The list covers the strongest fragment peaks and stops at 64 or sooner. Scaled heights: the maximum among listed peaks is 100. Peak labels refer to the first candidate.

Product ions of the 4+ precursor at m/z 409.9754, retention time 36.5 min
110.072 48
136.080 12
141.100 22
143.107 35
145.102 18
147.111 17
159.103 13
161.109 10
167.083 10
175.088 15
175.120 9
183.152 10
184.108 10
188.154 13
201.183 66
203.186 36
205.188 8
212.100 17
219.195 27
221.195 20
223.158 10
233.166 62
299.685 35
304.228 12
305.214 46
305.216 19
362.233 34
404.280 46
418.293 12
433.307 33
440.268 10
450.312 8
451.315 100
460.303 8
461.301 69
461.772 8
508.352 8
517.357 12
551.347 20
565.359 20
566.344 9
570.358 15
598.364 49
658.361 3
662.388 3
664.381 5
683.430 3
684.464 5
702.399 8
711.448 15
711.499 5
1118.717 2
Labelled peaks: y1 (451.315), y2 (566.344), b1 (362.233), b2 (461.301), b3 (598.364), b3^2 (299.685), b4 (711.448), b6^2 (461.772), a2 (433.307), a3 (570.358), Imm-H (110.072), whole tag (305.214)
Proposed sequence: [+304.2054]-GVHIPNC[+45.9877]DK[+304.2054] [99%]
PTMs: an iTRAQ 8-plex tag on the N-terminus, methylthio (MMTS) blocking on C7 and an iTRAQ 8-plex tag on K9 | Monoisotopic mass: 1635.8686 Da | Matched intensity: 41% | Backbone bonds with an ion: 7 of 8 | Source protein: Insulin-like growth factor-binding protein 3 (IGFBP3, P17936) | Precursor neutral mass: 1635.872 Da

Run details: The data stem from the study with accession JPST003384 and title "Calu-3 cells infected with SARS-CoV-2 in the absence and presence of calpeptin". The sample derives from Homo sapiens. Cell lysate proteins digested and fractionated (apparently cation exchange, CEX fractions); 85 min LC gradient on a TripleTOF 5600. Experimental condition: strain: Calu-3; material: cells. Cleaved with trypsin. Instrument | TripleTOF 5600.